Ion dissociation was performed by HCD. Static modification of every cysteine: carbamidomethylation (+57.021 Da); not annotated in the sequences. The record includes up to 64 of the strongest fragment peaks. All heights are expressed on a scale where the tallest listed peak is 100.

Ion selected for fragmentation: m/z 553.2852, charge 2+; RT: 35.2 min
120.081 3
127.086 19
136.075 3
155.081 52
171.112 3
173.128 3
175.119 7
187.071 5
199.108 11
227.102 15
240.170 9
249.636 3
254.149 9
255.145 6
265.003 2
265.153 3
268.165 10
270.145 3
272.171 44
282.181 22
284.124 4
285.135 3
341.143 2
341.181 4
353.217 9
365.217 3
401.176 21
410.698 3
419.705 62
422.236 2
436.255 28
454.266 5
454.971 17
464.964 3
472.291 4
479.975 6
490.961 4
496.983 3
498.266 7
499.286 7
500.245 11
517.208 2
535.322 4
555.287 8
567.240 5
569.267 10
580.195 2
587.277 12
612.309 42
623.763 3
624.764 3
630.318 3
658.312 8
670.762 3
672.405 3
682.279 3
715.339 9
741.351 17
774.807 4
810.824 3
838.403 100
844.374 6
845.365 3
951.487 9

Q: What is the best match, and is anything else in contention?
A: GPLPEGGPEPR
Estimated probability: 0.99

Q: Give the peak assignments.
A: [(127.086, "a2"), (155.081, "b2"), (175.119, "y1"), (187.071, "internal EG"), (199.108, "internal PE-28"), (227.102, "internal PE"), (240.170, "a3"), (255.145, "y2-17"), (268.165, "b3"), (272.171, "y2"), (284.124, "internal PEG"), (341.143, "internal PEGG"), (365.217, "b4"), (410.698, "y8-18^2+"), (419.705, "y8^2+"), (498.266, "y4"), (555.287, "y5"), (567.240, "internal PEGGPE"), (612.309, "y6"), (741.351, "y7"), (838.403, "y8"), (951.487, "y9")]

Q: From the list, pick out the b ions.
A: b2, b3 and b4.

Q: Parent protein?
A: Pro-opiomelanocortin (POMC, P01189), residues 114 to 124.